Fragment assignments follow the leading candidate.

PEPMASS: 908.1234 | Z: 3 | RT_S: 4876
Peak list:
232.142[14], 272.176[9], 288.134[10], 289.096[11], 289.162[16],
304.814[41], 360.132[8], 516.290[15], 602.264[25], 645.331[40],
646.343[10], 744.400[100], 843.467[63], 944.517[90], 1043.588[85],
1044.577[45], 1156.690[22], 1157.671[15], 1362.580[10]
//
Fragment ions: y2 = 232.14; TW internal = 288.13; C[+57.0215]Q internal = 289.10; y3 = 289.16; C[+57.0215]QA internal = 360.13; y5 = 516.29; b5 = 602.26; y6 = 645.33; y7 = 744.40; y8 = 843.47; y9 = 944.52; y10 = 1043.59
Best candidate: LEC[+57.0215]QAFQDSLSTWIVTVVENIGGR
Est. probability: 90%
Close rivals: none in contention
Elemental formula: C119H188N32O39S | Error: +1.9 ppm | Intensity explained: 76% | Backbone bonds with an ion: 9 of 23 | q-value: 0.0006 | Source protein: Scm-like with four MBT domains protein 1 (SFMBT1, Q9UHJ3) | Position in protein: 168-191 | Protein's organism: Homo sapiens | Order taken from the database: L1-A5, F6-I14, N20-I21, G23-R24

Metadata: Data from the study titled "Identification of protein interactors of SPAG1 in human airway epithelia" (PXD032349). Derived from Homo sapiens. The digestion used trypsin. Mass spectrometer Q Exactive HF, fragmentation HCD.